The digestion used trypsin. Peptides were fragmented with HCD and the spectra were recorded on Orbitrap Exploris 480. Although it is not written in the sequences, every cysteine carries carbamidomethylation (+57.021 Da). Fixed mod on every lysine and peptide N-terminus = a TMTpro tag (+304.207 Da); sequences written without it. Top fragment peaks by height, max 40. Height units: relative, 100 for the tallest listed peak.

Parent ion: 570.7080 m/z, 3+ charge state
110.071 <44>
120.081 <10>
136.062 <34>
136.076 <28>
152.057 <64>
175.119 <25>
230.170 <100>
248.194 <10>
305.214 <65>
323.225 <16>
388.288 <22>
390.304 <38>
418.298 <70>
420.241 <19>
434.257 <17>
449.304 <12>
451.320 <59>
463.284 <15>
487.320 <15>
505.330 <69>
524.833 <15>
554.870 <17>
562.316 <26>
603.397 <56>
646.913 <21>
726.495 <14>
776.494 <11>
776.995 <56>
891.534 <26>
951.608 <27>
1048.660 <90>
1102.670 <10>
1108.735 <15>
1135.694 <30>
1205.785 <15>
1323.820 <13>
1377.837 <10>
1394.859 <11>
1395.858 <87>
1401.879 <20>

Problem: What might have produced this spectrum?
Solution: LSPPQKK - secure, 99%

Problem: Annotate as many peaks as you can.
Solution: b1 at 418.30, b2 at 505.33, intact tag at 305.21, y1 at 451.32, y5++ at 603.40, a1 at 390.30, y6++ at 646.91, y4++ at 554.87, y5 at 1205.79, y4 at 1108.74, b2-H2O at 487.32

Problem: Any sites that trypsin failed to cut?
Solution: No cut occurred after K6, so the count is 1.

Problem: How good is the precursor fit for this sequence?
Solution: Calculation gives m/z 570.7080, hence an error of 0.0 ppm.

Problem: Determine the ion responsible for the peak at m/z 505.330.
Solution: What appears at m/z 505.330 is b2, namely the first 2 residues (LS), charge 1+.

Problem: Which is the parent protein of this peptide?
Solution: Uncharacterized protein ADAMTSL4-AS1 (ADAMTSL4-AS1, Q5T5F5), residues 41 to 47; it is shared, with other genes numbering 1.